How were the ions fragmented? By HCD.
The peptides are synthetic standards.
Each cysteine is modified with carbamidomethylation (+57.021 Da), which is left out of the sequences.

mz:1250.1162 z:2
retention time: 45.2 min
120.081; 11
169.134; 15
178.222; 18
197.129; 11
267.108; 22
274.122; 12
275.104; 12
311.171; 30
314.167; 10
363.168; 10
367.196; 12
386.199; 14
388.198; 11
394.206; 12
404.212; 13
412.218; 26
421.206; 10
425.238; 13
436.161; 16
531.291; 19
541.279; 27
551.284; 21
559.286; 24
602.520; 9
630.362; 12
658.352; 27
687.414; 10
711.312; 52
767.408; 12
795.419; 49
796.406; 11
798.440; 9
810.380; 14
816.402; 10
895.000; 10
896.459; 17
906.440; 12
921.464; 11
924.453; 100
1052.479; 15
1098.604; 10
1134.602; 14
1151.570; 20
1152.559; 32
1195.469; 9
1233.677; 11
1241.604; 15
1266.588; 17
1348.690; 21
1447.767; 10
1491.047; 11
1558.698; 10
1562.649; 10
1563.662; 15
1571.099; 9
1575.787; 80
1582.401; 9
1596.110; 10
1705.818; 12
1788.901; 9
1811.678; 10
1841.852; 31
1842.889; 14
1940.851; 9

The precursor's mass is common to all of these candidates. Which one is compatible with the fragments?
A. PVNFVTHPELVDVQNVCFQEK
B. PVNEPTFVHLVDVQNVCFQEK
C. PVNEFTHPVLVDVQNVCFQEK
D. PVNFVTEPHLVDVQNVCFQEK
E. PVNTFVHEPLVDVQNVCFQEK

It's E: PVNTFVHEPLVDVQNVCFQEK. Compare the matched b and y ions: 19 for A, 15 for B, 15 for C, 18 for D and 22 for E.

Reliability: firm, 99%
Identified fragments:
120.081 → immonium F
169.134 → a2
197.129 → b2
267.108 → int. HE
311.171 → b3
363.168 → int. NTF
386.199 → y3-H2O
394.206 → b4-H2O
404.212 → y3
412.218 → b4
425.238 → int. PLVD
436.161 → int. CFQ
531.291 → a5
541.279 → b5-H2O
551.284 → y4
559.286 → b5
630.362 → a6
658.352 → b6
711.312 → y5
795.419 → b7
810.380 → y6
896.459 → a8
906.440 → b8-H2O
921.464 → y15++
924.453 → b8
1052.479 → y8
1134.602 → b10
1151.570 → y9
1233.677 → b11
1241.604 → precursor-NH3++
1266.588 → y10
1348.690 → b12
1447.767 → b13
1575.787 → b14
1788.901 → b16
1841.852 → y15